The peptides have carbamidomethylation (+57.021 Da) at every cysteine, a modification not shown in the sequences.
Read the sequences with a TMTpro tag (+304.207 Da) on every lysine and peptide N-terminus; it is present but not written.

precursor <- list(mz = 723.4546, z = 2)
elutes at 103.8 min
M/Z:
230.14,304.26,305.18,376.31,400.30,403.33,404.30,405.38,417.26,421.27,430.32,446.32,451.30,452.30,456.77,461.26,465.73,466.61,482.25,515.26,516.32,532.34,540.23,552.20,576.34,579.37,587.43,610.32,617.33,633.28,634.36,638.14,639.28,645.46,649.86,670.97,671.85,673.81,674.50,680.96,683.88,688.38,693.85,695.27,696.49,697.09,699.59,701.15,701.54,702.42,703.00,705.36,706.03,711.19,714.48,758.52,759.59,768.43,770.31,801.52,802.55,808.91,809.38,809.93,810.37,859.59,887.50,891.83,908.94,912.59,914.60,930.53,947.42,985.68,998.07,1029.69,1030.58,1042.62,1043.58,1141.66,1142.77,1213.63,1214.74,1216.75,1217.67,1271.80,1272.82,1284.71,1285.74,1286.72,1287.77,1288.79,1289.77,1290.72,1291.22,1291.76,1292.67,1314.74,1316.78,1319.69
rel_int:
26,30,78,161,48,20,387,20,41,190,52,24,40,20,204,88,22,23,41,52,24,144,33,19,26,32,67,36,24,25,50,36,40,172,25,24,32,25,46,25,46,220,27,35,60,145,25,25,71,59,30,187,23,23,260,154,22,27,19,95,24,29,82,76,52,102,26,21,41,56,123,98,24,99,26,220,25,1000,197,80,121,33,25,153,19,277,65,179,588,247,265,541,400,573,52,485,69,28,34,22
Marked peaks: 304.26: y2 | 376.31: a1 | 400.30: y3-17 | 404.30: b1 | 405.38: b1 iso1 | 417.26: y3 | 461.26: b2 | 516.32: y4 | 532.34: b3 | 587.43: y5 | 645.46: b4 | 688.38: y6 | 714.48: parent-18^2 | 758.52: b5 | 759.59: b5 iso1 | 801.52: y7 | 802.55: y7 iso1 | 859.59: b6 | 912.59: b7-18 | 914.60: y8 | 930.53: b7 | 985.68: y9 | 1029.69: b8 | 1030.58: b8 iso1 | 1042.62: y10 | 1043.58: y10 iso1 | 1142.77: b9 | 1271.80: b10 | 1272.82: b10 iso1
Suggested sequence: VGALLTAVLER, 0.99
Monoisotopic mass: 1444.8938 Da
Precursor mass error: +0.6 ppm
Share of listed intensity explained: 41%
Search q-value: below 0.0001
Observed mass: 1444.895 Da

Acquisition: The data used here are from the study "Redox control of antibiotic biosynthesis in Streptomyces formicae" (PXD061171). Sample from Streptomyces formicae. Protein digestion was performed with trypsin. For these measurements the instrument was Orbitrap Eclipse and fragmentation was done by CID. Fragment m/z values are accurate only to about 0.5.